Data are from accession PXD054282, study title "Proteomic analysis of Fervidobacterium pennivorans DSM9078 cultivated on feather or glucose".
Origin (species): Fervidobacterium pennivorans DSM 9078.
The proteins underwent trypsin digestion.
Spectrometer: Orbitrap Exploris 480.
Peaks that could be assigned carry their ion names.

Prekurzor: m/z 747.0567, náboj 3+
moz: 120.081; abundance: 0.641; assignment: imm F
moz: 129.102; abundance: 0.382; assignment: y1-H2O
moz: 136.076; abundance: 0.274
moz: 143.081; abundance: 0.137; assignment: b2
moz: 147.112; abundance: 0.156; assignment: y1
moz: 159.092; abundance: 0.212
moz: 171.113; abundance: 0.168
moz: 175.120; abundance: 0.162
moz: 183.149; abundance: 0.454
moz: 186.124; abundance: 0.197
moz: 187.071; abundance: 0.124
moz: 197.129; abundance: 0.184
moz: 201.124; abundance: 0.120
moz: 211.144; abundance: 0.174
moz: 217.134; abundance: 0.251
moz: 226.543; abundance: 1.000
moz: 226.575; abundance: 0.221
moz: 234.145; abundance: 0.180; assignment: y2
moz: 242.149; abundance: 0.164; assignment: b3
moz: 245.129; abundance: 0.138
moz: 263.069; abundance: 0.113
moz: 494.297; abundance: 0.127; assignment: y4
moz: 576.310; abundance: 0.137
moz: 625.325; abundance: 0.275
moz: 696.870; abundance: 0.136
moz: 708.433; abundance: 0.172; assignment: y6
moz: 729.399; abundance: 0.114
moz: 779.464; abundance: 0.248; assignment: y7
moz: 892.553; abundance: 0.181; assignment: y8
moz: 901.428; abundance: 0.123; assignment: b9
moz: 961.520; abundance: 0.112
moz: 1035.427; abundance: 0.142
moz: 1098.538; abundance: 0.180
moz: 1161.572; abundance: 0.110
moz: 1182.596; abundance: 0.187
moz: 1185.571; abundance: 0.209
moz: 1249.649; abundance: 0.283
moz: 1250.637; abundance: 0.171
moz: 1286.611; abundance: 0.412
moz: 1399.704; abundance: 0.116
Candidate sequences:
  AAVAEKSDEIM[Oxidation]DALATIFLSK [90%]
PTMs: oxidation on M11 | Calculated mass: 2238.1454 Da | Precursor error: +1.3 ppm | Share of listed intensity explained: 28% | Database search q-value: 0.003 | Source protein: Flagellar protein FliL (Ferpe_0037, H9U9K6) | Location: 102-122 | Protein's organism: Fervidobacterium pennivorans | Residues the ladder does not order: A4-E9, I10-A13, T16-I17, F18-L19